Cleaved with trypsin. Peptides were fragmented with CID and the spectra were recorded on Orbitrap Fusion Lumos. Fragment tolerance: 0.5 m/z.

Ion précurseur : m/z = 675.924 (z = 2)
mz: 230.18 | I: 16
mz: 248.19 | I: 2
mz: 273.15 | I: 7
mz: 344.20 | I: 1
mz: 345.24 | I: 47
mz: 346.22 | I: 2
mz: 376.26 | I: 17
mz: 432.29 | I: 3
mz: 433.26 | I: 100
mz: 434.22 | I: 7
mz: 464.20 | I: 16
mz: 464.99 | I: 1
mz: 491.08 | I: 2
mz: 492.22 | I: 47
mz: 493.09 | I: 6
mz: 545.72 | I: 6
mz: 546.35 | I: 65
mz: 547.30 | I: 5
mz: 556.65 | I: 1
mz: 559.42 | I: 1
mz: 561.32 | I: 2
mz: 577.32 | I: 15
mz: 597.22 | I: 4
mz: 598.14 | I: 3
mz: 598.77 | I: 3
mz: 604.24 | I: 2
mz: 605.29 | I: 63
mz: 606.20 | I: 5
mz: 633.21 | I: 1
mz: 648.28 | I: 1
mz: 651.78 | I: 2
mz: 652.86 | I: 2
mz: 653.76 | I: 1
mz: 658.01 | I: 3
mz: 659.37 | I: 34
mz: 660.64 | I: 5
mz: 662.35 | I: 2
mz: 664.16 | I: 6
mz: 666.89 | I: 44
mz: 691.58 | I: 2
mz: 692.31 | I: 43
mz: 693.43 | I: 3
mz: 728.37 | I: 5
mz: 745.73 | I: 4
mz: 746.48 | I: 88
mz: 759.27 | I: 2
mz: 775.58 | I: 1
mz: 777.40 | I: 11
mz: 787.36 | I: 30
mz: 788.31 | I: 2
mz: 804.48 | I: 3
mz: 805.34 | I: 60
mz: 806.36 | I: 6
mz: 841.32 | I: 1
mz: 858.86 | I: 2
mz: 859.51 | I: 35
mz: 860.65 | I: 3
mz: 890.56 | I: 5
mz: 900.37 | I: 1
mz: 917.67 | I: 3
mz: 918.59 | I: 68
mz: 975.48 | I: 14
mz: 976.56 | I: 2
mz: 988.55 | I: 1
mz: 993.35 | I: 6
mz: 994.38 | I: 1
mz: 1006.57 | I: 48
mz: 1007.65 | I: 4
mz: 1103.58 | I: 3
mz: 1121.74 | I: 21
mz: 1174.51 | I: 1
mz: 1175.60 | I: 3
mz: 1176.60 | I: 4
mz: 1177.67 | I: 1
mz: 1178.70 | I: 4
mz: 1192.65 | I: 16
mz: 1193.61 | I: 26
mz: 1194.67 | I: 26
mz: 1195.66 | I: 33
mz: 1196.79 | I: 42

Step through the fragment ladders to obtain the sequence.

Taking the precursor at m/z 675.924 with its charge of 2+, we get a neutral mass of 1349.833 Da.

y ladder, starting at 19.018 for water plus a proton, read from the C-terminus:
y1 376.26: +357.24 = K(+229.16)
y2 433.26: +57.00 = G
y3 546.35: +113.09 = L/I
y4 659.37: +113.02 = L/I
y5 746.48: +87.11 = S
y6 859.51: +113.03 = L/I
y7 1006.57: +147.06 = F
Gap between the last y ion and the whole peptide (MH+): 344.27 = D with the terminal +229.16

b series, read from the N-terminus, beginning at a proton (1.007):
b1 345.24: +344.23 = D with the terminal +229.16
b2 492.22: +146.98 = F
b3 605.29: +113.07 = L/I
b4 692.31: +87.02 = S
b5 805.34: +113.03 = L/I
b6 918.59: +113.25 = L/I
b7 975.48: +56.89 = G
Last b -> MH+ - H2O (whole peptide): 357.35 = K(+229.16)

The sequence assigned to this spectrum is [+229.1629]-DFLSLIGK[+229.1629], and its computed mass is 1349.832 Da. The steps do not tell L from I, so the letters chosen there are not shown by the ladders.

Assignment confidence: 99%
Identified fragments:
345.24: b1
376.26: y1
433.26: y2
434.22: y2 isotope
464.20: a2
492.22: b2
493.09: b2 isotope
546.35: y3
547.30: y3 isotope
577.32: a3
605.29: b3
606.20: b3 isotope
659.37: y4
666.89: precursor-H2O++
692.31: b4
693.43: b4 isotope
728.37: y5-H2O
746.48: y5
777.40: a5
787.36: b5-H2O
788.31: b5-H2O isotope
805.34: b5
806.36: b5 isotope
859.51: y6
860.65: y6 isotope
890.56: a6
918.59: b6
975.48: b7
976.56: b7 isotope
1006.57: y7
1007.65: y7 isotope